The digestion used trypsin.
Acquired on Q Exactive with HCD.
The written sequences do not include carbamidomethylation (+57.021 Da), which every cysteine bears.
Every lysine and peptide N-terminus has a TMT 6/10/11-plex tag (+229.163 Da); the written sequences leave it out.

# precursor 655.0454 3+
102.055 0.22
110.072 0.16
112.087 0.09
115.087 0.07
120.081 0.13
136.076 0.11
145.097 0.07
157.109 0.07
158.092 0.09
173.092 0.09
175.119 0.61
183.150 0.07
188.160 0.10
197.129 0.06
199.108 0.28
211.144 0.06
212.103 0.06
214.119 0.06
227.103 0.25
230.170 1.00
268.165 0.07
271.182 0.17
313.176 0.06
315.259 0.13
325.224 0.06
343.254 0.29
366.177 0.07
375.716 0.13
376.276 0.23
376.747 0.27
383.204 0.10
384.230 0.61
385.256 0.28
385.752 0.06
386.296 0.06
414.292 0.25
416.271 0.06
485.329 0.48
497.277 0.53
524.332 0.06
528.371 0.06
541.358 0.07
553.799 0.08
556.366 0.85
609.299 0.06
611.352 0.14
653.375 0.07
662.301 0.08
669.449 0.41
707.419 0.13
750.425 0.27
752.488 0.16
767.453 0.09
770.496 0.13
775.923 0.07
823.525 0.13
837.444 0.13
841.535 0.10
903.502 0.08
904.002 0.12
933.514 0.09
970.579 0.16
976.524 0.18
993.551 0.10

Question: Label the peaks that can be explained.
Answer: 230.17 -> tag ion | 556.37 -> b(4) | 384.23 -> y(6) 2+ | 175.12 -> y(1) | 497.28 -> y(8) 2+ | 485.33 -> b(3) | 669.45 -> b(5) | 343.25 -> b(1) | 199.11 -> internal EP-CO | 385.26 -> y(3) | 750.43 -> y(6)-NH3 | 227.10 -> internal EP | 414.29 -> b(2) | 102.06 -> imm. E | 976.52 -> y(8)-NH3 | 271.18 -> y(4) 2+ | 752.49 -> b(6)-H2O | 970.58 -> b(8) | 315.26 -> a(1) | 823.53 -> b(7)-H2O | 375.72 -> y(6)-NH3 2+ | 770.50 -> b(6) | 993.55 -> y(8) | 841.54 -> b(7) | 383.20 -> internal PER | 767.45 -> y(6) | 112.09 -> imm. R-NH3 | 173.09 -> internal TA | 158.09 -> y(1)-NH3 | 541.36 -> y(4) | 653.38 -> y(5)-NH3 | 157.11 -> y(1)-H2O | 145.10 -> internal TA-CO | 183.15 -> internal PL-CO | 528.37 -> a(4) | 214.12 -> internal AAA | 386.30 -> a(2) | 211.14 -> internal PL | 524.33 -> y(4)-NH3 | 609.30 -> internal PEPER

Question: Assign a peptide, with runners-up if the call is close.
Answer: LAAALTAEPEPERPLR
Posterior probability: 99%

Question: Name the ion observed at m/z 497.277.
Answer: It is y(8) 2+ at m/z 497.277: the last 8 residues (PEPERPLR), charge 2+.

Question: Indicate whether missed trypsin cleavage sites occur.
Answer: None.

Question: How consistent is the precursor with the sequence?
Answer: Against the calculated m/z of 655.0440, the error is +2.2 ppm.